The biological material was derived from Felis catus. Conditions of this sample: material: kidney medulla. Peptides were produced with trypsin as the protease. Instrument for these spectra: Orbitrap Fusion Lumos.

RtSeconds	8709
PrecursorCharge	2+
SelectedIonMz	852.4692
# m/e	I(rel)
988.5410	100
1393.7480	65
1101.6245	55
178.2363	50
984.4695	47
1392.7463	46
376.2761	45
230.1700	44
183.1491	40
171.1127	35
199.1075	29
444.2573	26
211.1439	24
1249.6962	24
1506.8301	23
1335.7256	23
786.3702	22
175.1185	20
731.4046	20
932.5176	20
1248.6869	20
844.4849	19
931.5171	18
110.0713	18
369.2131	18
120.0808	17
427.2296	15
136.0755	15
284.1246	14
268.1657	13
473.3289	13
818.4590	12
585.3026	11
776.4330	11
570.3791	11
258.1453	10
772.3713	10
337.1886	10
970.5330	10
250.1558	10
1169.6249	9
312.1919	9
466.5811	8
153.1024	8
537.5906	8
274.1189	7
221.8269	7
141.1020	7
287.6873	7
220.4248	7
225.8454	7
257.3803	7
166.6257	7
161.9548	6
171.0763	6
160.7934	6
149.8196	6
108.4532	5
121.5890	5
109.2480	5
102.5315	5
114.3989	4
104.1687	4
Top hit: TPIGSFLGSLSSLPATR (very strong, 99%)
PTMs: none
Formula: C76H126N20O24
Bond coverage: 11 of 16
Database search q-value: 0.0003
Source protein: Acetyl-CoA acetyltransferase, mitochondrial (ACAT1, A0ABI7XE45)
Location: 50-66
Peak annotations:
m/z 175.1185: y1
m/z 444.2573: y4
m/z 731.4046: y7
m/z 844.4849: y8
m/z 931.5171: y9
m/z 988.5410: y10
m/z 1101.6245: y11
m/z 1248.6869: y12
m/z 1335.7256: y13
m/z 1392.7463: y14
m/z 199.1075: b2
m/z 312.1919: b3
m/z 369.2131: b4
m/z 427.2296: y4-NH3
m/z 970.5330: y10-H2O
m/z 585.3026: b6-H2O
m/z 171.1127: a2
m/z 183.1491: int(PI-CO)
m/z 211.1439: int(PI)
m/z 258.1453: int(IGS)
m/z 268.1657: int(PIG)
m/z 120.0808: imm(F)
m/z 932.5176: y9 M+1
m/z 1249.6962: y12 M+1
m/z 1393.7480: y14 M+1